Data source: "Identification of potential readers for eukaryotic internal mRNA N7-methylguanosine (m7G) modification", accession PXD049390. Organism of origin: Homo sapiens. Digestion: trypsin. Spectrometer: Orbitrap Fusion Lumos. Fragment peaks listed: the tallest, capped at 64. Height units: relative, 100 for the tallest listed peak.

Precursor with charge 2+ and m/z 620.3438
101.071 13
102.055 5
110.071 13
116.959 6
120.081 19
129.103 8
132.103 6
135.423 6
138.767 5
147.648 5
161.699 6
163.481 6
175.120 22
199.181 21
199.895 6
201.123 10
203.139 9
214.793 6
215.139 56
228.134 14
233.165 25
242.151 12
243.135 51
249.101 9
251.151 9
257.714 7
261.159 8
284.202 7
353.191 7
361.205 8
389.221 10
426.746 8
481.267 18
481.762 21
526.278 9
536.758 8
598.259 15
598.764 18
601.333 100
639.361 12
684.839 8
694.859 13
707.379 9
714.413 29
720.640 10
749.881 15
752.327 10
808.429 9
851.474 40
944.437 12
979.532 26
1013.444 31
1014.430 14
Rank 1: FIQHLPLSER
Match confidence: firm
Alternative assignments: n/a
Monoisotopic mass: 1238.6772 Da | Mass error: -3.3 ppm | Matched intensity: 48% | Bond coverage: 5 of 9 | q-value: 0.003 | Organism: Homo sapiens | Neutral mass: 1238.673 Da | Cleavage: one end was not made by the enzyme | Stretches of unproven order: F1-I2, P6-E9
Labelled peaks:
101.07 immonium Q
102.06 immonium E
110.07 immonium H
120.08 immonium F
175.12 y1
201.12 internal LS
233.17 a2
242.15 internal IQ
251.15 internal HL
261.16 b2
389.22 b3
481.27 y8-H2O^2+
481.76 y8-NH3^2+
526.28 b4
601.33 y5
639.36 b5
714.41 y6
851.47 y7
979.53 y8